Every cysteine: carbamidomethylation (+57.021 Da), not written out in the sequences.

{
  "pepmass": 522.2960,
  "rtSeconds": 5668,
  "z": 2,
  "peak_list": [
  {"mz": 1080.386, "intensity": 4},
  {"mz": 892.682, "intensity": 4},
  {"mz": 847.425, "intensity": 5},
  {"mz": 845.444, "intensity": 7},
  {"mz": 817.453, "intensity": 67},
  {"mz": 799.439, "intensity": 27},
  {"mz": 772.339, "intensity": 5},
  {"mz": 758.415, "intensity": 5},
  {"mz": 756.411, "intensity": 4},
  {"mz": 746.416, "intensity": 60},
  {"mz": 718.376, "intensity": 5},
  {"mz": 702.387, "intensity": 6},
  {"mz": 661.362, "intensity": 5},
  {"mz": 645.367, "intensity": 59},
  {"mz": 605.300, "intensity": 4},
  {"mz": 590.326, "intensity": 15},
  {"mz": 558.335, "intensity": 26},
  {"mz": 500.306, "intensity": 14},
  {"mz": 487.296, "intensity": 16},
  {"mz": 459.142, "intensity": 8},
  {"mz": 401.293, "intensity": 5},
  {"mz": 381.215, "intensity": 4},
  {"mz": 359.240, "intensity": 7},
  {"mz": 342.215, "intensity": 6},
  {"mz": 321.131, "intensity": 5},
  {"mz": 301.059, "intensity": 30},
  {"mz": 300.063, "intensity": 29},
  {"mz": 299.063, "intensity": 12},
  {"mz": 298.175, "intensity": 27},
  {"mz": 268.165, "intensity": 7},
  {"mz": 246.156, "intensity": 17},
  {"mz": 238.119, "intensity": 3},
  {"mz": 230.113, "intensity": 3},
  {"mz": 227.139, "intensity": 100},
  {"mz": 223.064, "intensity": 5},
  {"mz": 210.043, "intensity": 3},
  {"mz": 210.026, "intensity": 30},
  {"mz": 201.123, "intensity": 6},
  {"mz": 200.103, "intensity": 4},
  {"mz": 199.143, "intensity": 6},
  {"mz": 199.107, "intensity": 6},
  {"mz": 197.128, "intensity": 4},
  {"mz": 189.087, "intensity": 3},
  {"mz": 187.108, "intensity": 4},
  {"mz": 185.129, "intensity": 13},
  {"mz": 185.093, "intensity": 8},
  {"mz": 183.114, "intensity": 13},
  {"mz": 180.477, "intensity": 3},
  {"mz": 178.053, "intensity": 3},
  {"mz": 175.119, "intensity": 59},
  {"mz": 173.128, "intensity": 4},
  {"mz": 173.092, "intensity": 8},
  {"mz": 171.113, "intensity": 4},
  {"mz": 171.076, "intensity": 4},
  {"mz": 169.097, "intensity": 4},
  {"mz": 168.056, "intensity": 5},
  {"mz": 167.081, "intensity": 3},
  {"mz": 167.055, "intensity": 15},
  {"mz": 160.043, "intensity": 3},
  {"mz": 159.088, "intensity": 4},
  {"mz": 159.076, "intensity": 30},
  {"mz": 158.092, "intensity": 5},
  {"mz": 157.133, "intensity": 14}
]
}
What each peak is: 175.12 is y_1, 246.16 is y_2, 359.24 is y_3, 487.30 is y_4, 558.34 is y_5, 645.37 is y_6, 746.42 is y_7, 817.45 is y_8, 227.14 is b_2, 298.18 is b_3, 158.09 is y_1-NH3, 342.22 is y_3-NH3, 799.44 is y_8-H2O, 381.22 is b_4-H2O, 199.14 is a_2, 157.13 is int(IA-CO), 159.08 is int(SA), 171.08 is int(TS-H2O), 173.09 is int(AT), 185.13 is int(IA), 189.09 is int(TS), 200.10 is int(AQ)
Putative IDs:
#1 (+42.01)-AIATSAQLAR (99%)
Mass error: +0.3 ppm | Share of listed intensity explained: 65% | Bond coverage: 8 of 9 | Protein: Embryonal Fyn-associated substrate (Efs, Q64355) | Residues: 2-11 | Taxon: Mus musculus | Residues whose order the peaks leave open: A1-I2

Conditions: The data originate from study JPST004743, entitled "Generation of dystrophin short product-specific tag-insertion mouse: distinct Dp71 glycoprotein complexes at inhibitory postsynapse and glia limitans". The sample under study is from Mus musculus. Digestion of the proteins employed trypsin. Spectra were acquired by HCD fragmentation; the instrument was Q Exactive.